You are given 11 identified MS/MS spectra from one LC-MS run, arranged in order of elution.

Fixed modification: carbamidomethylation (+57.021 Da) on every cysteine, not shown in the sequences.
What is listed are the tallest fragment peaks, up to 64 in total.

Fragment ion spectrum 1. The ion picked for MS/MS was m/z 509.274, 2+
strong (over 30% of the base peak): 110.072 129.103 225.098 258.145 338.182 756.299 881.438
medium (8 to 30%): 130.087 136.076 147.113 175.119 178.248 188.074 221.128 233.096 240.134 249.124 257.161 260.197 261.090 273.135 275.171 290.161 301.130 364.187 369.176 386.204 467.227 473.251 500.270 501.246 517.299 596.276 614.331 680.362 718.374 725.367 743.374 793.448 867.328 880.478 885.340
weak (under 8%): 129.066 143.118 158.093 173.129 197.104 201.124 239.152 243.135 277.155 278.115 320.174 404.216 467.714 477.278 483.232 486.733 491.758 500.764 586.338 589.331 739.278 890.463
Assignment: HSLYLEQK
Estimated confidence: near certain
Molecular formula: C46H72N12O14
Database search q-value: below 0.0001
Observed mass: 1016.533 Da
Peak annotations: 110.072 is Imm-H, 129.103 is y1-H2O, 130.087 is y1-NH3, 136.076 is Imm-Y, 147.113 is y1, 173.129 is internal SL-CO, 197.104 is a2, 201.124 is internal SL, 225.098 is b2, 243.135 is internal LE, 257.161 is y2-H2O, 258.145 is y2-NH3, 275.171 is y2, 277.155 is internal LY, 320.174 is b3-H2O, 338.182 is b3, 364.187 is internal SLY, 386.204 is y3-H2O, 404.216 is y3, 473.251 is a4, 483.232 is b4-H2O, 500.270 is parent-H2O^2+, 500.764 is parent-NH3^2+, 501.246 is b4, 517.299 is y4, 586.338 is a5, 614.331 is b5, 680.362 is y5, 725.367 is b6-H2O, 743.374 is b6, 793.448 is y6, 880.478 is y7

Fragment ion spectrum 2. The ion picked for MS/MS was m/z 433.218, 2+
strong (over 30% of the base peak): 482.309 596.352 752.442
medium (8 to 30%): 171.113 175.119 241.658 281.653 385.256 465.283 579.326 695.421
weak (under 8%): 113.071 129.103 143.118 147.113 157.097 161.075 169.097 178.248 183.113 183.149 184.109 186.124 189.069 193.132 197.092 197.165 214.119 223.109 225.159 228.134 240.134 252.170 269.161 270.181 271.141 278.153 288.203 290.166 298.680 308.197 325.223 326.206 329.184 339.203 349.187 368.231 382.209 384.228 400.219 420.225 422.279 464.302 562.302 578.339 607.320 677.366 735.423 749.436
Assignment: GMGSLAAMK
Estimated confidence: very likely
Molecular formula: C35H64N10O11S2
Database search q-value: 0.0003
Observed mass: 864.421 Da
Peak annotations: 129.103 is y1-H2O, 147.113 is y1, 161.075 is a2, 189.069 is b2, 278.153 is y2, 349.187 is y3, 420.225 is y4, 677.366 is y7
Likely interfering peptide: LGVNPPIR (2+), giving 171.113 is b2, 175.119 is y1, 270.181 is b3, 288.203 is y2, 385.256 is y3, 482.309 is y4, 596.352 is y5, 695.421 is y6, 752.442 is y7

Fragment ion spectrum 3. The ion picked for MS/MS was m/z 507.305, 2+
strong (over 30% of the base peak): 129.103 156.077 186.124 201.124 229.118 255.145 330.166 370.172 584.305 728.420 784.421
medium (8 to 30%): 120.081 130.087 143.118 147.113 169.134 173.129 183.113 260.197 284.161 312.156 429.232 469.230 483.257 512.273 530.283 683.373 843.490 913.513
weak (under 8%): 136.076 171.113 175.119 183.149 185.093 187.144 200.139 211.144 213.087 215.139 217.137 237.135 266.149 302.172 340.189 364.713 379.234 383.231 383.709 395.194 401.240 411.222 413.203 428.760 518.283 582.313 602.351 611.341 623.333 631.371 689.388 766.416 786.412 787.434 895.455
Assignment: AVAAVVENLK
Estimated confidence: very likely
Molecular formula: C45H80N12O14
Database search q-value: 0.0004
Observed mass: 1012.595 Da
Peak annotations: 129.103 is y1-H2O, 130.087 is y1-NH3, 143.118 is a2, 147.113 is y1, 171.113 is b2, 260.197 is y2, 602.351 is y5, 843.490 is y8

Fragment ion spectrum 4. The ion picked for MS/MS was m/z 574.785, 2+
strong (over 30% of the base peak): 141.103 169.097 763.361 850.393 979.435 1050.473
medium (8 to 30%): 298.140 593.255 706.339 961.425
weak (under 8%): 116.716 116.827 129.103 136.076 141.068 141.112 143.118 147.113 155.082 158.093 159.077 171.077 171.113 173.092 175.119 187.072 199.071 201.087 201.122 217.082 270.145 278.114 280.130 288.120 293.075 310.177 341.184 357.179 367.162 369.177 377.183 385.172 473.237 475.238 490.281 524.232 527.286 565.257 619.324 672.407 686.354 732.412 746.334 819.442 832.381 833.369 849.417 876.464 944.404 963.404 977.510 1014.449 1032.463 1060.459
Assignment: ADIYNVYYK
Estimated confidence: very likely
Molecular formula: C55H77N11O16
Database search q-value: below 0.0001
Observed mass: 1147.555 Da
Peak annotations: 129.103 is y1-H2O, 136.076 is Imm-Y, 147.113 is y1, 159.077 is a2, 187.072 is b2, 310.177 is y2, 473.237 is y3, 686.354 is y5, 849.417 is y6

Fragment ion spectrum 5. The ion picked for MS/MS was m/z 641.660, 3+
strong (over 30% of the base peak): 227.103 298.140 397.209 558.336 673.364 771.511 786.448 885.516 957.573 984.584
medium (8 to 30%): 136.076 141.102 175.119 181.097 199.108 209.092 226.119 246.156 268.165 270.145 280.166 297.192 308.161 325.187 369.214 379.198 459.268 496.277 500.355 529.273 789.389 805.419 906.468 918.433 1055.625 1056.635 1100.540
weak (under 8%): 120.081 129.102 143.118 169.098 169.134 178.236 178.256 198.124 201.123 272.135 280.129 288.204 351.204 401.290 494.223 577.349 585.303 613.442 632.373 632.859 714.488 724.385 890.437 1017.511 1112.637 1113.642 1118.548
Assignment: RLEADGFEVTYLPADAR
Estimated confidence: very likely
Molecular formula: C85H131N23O28
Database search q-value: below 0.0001
Observed mass: 1921.958 Da
Peak annotations: 120.081 is Imm-F, 136.076 is Imm-Y, 175.119 is y1, 181.097 is y3^2+, 246.156 is y2, 529.273 is y5, 585.303 is b5, 789.389 is b7, 805.419 is y7, 890.437 is a8, 906.468 is y8, 918.433 is b8, 1100.540 is b10-H2O, 1118.548 is b10

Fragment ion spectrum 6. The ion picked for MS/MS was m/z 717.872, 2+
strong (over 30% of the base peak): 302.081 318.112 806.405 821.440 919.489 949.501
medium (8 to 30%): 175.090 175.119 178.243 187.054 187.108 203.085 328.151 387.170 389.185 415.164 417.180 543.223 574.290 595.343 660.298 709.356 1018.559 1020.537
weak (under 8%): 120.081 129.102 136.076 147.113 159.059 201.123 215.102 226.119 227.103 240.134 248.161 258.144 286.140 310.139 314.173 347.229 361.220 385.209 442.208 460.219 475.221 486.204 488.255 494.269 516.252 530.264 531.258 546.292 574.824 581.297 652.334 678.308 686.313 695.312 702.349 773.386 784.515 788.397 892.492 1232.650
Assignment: MADVVLPGASFAEK
Estimated confidence: near certain
Molecular formula: C64H103N15O20S
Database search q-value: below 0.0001
Observed mass: 1433.729 Da
Peak annotations: 120.081 is Imm-F, 129.102 is y1-H2O, 147.113 is y1, 175.090 is a2, 203.085 is b2, 226.119 is internal PGA, 258.144 is y2-H2O, 286.140 is internal ADV, 314.173 is internal DVV, 318.112 is b3, 385.209 is internal ADVV, 389.185 is a4, 417.180 is b4, 460.219 is internal PGASF, 488.255 is a5, 494.269 is y4, 516.252 is b5, 531.258 is internal PGASFA, 581.297 is y5, 652.334 is y6, 709.356 is y7, 788.397 is y8-H2O, 806.405 is y8, 919.489 is y9, 1018.559 is y10, 1232.650 is y12

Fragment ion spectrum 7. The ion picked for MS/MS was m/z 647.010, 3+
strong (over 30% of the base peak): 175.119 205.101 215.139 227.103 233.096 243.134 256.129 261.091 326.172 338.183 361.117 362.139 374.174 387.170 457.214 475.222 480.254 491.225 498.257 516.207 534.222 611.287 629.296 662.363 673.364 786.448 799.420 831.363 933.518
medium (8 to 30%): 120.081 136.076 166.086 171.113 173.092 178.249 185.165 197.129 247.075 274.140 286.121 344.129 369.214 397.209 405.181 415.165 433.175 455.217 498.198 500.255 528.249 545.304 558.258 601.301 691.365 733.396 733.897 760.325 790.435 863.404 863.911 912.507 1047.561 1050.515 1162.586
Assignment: VAATMPEIDVIHPLYNR
Estimated confidence: very likely
Molecular formula: C87H139N23O25S
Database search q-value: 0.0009
Observed mass: 1938.008 Da
Peak annotations: 136.076 is Imm-Y, 171.113 is b2, 175.119 is y1, 662.363 is y5, 733.396 is y12^2+, 733.897 is y12^2+ iso1, 799.420 is y6, 912.507 is y7
Likely interfering peptide: MDNFIQELQR (2+), giving 247.075 is b2, 361.117 is b3, 545.304 is y4, 673.364 is y5, 786.448 is y6, 933.518 is y7, 1047.561 is y8, 1162.586 is y9

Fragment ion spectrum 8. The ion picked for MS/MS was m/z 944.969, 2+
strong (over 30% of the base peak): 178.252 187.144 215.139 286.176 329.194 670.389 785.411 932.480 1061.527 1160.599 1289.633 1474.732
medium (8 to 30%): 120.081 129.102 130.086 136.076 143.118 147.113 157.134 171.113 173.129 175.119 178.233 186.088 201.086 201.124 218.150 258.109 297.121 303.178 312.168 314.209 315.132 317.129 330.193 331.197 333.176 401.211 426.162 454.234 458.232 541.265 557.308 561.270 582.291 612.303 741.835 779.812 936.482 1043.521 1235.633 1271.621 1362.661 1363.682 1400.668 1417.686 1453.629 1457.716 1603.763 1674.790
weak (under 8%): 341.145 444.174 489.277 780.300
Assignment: TLAEGQEVEFDIVEGPR
Estimated confidence: near certain
Molecular formula: C82H129N21O30
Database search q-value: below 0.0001
Organism: Moorella thermoacetica
Observed mass: 1887.923 Da
Peak annotations: 120.081 is Imm-F, 175.119 is y1, 186.088 is internal GQ, 187.144 is a2, 201.086 is internal AE, 215.139 is b2, 258.109 is internal QE, 286.176 is b3, 297.121 is internal EGQ-H2O, 312.168 is y3-NH3, 315.132 is internal EGQ, 329.194 is y3, 444.174 is internal EGQE, 454.234 is b5-H2O, 458.232 is y4, 557.308 is y5, 582.291 is b6-H2O, 670.389 is y6, 785.411 is y7, 932.480 is y8, 1043.521 is y9-H2O, 1061.527 is y9, 1160.599 is y10, 1271.621 is y11-H2O, 1289.633 is y11, 1400.668 is y12-NH3, 1417.686 is y12, 1457.716 is y13-NH3, 1474.732 is y13, 1603.763 is y14, 1674.790 is y15

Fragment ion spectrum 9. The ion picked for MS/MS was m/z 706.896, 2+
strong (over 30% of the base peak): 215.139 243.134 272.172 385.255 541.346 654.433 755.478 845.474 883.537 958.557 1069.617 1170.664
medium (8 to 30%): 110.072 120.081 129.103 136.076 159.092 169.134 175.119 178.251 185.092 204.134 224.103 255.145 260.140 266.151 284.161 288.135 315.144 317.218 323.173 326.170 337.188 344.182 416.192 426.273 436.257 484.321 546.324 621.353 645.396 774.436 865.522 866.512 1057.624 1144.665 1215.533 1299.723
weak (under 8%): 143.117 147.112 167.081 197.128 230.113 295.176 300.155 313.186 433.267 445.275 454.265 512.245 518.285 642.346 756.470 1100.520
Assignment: IETWQTLGVLPR
Estimated confidence: near certain
Molecular formula: C65H105N17O18
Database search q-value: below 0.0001
Observed mass: 1411.777 Da
Peak annotations: 159.092 is Imm-W, 175.119 is y1, 215.139 is a2, 230.113 is internal QT, 243.134 is b2, 255.145 is y2-NH3, 260.140 is internal TW-CO, 272.172 is y2, 288.135 is internal TW, 315.144 is internal WQ, 326.170 is b3-H2O, 344.182 is b3, 385.255 is y3, 416.192 is internal TWQ, 433.267 is y8-H2O^2+, 484.321 is y4, 541.346 is y5, 654.433 is y6, 755.478 is y7, 865.522 is y8-H2O, 866.512 is y8-NH3, 883.537 is y8, 1069.617 is y9, 1170.664 is y10
Likely interfering peptide: IGPSVLAEVTQIGK (2+), giving 147.112 is y1, 204.134 is y2, 317.218 is y3, 445.275 is y4, 454.265 is b5, 546.324 is y5, 645.396 is y6, 774.436 is y7, 845.474 is y8, 958.557 is y9, 1057.624 is y10, 1144.665 is y11

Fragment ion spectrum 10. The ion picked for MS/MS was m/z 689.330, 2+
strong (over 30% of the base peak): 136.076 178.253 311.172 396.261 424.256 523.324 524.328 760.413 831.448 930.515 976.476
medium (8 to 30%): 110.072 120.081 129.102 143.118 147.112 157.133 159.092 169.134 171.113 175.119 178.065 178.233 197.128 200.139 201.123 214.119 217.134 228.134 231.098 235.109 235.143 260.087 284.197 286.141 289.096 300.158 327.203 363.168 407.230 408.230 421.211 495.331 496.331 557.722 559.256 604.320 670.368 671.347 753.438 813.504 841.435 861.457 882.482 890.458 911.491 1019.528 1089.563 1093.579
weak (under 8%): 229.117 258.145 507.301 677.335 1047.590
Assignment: CQIDALEEMIR
Estimated confidence: very likely
Molecular formula: C56H96N16O20S2
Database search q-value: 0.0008
Observed mass: 1376.645 Da
Peak annotations: 175.119 is y1, 289.096 is b2, 677.335 is y5, 861.457 is y7, 976.476 is y8, 1089.563 is y9
Likely interfering peptide: DGIYVAGVFQGPR (2+), giving 286.141 is b3, 604.320 is y5, 760.413 is y7, 831.448 is y8, 930.515 is y9, 1093.579 is y10

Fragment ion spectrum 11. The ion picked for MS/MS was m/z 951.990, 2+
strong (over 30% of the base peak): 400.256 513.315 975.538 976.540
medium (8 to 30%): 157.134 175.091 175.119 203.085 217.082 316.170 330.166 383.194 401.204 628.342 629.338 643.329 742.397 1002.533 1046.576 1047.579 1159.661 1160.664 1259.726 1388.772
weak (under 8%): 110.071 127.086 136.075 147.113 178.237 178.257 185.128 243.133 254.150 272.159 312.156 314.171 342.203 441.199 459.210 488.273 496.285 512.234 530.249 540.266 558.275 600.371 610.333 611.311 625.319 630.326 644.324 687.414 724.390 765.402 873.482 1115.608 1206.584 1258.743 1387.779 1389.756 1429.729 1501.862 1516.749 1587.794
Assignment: AMIASGEQIEWSSIPGVK
Estimated confidence: near certain
Molecular formula: C84H135N21O27S
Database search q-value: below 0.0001
Observed mass: 1901.965 Da
Peak annotations: 147.113 is y1, 175.091 is a2, 203.085 is b2, 316.170 is b3, 400.256 is y4, 600.371 is y6, 873.482 is y8, 1002.533 is y9, 1115.608 is y10, 1429.729 is y13, 1516.749 is y14, 1587.794 is y15

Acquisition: Taxon: Moorella thermoacetica ATCC 39073. The sample: strain: ATCC 39073. The protease here was trypsin. For these measurements the instrument was Orbitrap Fusion Lumos and fragmentation was done by HCD.